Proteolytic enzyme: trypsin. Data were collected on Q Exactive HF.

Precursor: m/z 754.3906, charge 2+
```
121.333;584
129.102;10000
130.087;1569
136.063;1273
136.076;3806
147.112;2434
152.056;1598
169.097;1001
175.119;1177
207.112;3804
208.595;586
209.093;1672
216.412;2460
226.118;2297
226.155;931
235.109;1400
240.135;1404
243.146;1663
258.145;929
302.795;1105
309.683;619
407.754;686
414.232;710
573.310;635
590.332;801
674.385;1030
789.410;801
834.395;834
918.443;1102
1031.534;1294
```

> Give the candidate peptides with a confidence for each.
1) AYNKLEDNGKVEK 0.99

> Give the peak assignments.
147.112 [y1 +K], 674.385 [y6], 789.410 [y7 +D], 918.443 [y8 +E], 1031.534 [y9 +L], 235.109 [b2 +AY], 590.332 [b5 +NKL], 834.395 [b7 +ED], 129.102 [y1-H2O], 130.087 [y1-NH3], 258.145 [y2-H2O], 573.310 [b5-NH3], 207.112 [a2], 243.146 [int. NK], 414.232 [int. GKVE], 136.076 [immonium Y]

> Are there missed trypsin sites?
2, after K4 and K10.

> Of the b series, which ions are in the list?
b2, b5 and b7.

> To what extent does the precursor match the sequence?
m/z calculated: 754.3912. Resulting error: -0.8 ppm.

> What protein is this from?
Uncharacterized protein (IFM60648_08148, A0ABQ1AWC5, Aspergillus lentulus), residues 165 to 177 (shared; other genes: 1).